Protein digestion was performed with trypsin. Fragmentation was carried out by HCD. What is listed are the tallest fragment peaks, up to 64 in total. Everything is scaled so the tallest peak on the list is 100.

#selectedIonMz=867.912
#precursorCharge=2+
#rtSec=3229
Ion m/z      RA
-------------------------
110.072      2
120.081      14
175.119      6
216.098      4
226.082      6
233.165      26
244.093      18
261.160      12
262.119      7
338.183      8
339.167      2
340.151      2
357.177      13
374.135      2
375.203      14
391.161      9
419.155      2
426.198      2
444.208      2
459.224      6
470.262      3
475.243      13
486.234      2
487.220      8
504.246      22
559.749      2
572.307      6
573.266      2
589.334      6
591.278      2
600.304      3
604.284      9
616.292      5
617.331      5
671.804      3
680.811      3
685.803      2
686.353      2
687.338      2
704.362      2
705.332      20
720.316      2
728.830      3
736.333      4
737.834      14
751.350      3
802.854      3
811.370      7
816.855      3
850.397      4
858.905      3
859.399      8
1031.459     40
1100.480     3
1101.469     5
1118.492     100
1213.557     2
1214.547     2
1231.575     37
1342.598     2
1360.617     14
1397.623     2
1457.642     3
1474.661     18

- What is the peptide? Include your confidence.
  LFNELSYYTEHYR
Posterior probability: 99%

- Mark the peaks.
  175.119 (y1); 338.183 (y2); 475.243 (y3); 604.284 (y4); 705.332 (y5); 1031.459 (y7); 1118.492 (y8); 559.749 (y8++); 1231.575 (y9); 616.292 (y9++); 1360.617 (y10); 680.811 (y10++); 1474.661 (y11); 737.834 (y11++); 811.370 (y12++); 261.160 (b2); 375.203 (b3); 504.246 (b4); 617.331 (b5); 704.362 (b6); 1100.480 (y8-H2O); 1101.469 (y8-NH3); 1213.557 (y9-H2O); 1214.547 (y9-NH3); 1342.598 (y10-H2O); 671.804 (y10-H2O++); 1457.642 (y11-NH3); 728.830 (y11-H2O++); 802.854 (y12-NH3++); 486.234 (b4-H2O); 487.220 (b4-NH3); 600.304 (b5-NH3); 686.353 (b6-H2O); 687.338 (b6-NH3); 850.397 (b7-NH3); 233.165 (a2); 589.334 (a5); 858.905 (prec-H2O++); 859.399 (prec-NH3++); 216.098 (internal NE-CO); 226.082 (internal NE-H2O); 244.093 (internal NE); 262.119 (internal FN); 339.167 (internal NEL-H2O); 357.177 (internal NEL); 391.161 (internal FNE); 444.208 (internal NELS); 110.072 (Imm-H); 120.081 (Imm-F)

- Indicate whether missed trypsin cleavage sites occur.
  Zero missed sites.

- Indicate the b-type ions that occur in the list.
  b2, b3, b4, b5 and b6.

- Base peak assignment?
  Ion: y8. m/z: 1118.492. Corresponds to the last 8 residues (SYYTEHYR), charge 1+.

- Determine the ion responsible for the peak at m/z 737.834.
  m/z 737.834, ion y11++, the last 11 residues (NELSYYTEHYR), charge 2+.